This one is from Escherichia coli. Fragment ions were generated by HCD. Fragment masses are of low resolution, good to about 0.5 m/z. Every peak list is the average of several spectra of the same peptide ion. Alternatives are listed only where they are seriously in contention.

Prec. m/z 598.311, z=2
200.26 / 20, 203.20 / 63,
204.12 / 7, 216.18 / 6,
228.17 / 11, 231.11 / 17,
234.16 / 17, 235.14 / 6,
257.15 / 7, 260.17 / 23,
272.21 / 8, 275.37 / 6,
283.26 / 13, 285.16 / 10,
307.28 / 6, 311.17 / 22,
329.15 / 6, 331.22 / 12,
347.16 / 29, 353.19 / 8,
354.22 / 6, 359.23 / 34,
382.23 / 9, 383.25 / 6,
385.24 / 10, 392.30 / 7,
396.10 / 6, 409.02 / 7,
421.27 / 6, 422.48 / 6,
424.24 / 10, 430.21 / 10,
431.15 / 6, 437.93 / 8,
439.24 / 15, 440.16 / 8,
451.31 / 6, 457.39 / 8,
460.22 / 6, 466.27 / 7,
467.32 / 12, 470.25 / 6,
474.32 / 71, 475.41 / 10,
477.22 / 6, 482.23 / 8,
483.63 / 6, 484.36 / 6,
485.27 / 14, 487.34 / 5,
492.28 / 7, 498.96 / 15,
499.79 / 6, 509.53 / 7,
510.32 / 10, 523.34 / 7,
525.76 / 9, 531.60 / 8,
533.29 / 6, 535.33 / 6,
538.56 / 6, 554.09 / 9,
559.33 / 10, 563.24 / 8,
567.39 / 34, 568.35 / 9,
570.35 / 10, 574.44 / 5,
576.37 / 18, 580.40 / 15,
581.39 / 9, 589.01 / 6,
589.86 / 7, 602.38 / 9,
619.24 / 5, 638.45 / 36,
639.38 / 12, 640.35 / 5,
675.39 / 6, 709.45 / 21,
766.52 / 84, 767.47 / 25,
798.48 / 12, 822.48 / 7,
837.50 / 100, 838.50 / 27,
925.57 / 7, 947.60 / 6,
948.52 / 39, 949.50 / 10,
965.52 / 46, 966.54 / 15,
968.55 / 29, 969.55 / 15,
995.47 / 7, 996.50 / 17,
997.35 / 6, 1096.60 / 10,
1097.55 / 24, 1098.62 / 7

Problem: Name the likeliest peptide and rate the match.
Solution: VMQAGAAGYLSK
ID confidence: 0.99
Lower-ranked matches: none close

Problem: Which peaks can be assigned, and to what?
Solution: y2 (234.16) | y3 (347.16) | y4 (510.32) | y5 (567.39) | y6 (638.45) | y7 (709.45) | y8 (766.52) | y9 (837.50) | y10 (965.52) | y11 (1096.60) | b2 (231.11) | b3 (359.23) | b4 (430.21) | b5 (487.34) | y2-H2O (216.18) | y4-H2O (492.28) | y10-H2O (947.60) | y10-NH3 (948.52) | y10-H2O^2 (474.32) | b5-NH3 (470.25) | a2 (203.20) | a3 (331.22) | y5 13C (568.35) | y6 13C (639.38) | y8 13C (767.47) | y9 13C (838.50) | y10-NH3 13C (949.50) | y10 13C (966.54)